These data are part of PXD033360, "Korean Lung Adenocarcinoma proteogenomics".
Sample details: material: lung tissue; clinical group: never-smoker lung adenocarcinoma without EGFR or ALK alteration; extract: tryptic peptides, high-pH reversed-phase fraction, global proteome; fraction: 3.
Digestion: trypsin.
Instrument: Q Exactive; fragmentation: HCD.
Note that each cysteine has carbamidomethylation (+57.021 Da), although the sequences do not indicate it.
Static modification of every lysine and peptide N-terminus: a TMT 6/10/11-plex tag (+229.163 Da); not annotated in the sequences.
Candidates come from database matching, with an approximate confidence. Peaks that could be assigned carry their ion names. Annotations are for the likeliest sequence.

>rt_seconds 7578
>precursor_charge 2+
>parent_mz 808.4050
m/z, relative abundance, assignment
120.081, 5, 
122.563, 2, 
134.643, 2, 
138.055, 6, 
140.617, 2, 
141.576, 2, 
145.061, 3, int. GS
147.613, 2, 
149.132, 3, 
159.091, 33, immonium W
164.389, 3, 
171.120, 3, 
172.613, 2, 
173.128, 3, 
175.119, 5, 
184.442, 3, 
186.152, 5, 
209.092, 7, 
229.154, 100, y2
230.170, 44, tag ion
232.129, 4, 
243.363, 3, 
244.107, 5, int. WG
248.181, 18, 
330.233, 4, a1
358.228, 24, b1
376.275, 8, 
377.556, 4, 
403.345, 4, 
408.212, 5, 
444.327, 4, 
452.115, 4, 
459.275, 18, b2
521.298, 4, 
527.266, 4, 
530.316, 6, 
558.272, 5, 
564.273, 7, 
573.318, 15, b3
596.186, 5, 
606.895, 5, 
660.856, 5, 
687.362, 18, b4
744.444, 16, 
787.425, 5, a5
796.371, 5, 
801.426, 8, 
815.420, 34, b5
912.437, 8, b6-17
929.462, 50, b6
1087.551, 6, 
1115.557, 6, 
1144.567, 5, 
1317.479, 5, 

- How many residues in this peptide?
  Residue count: 12.

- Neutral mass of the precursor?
  1614.795 Da [(m/z − 1.00728) × 2].

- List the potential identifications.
    QTNNQNWGSQPI (confidence 99%)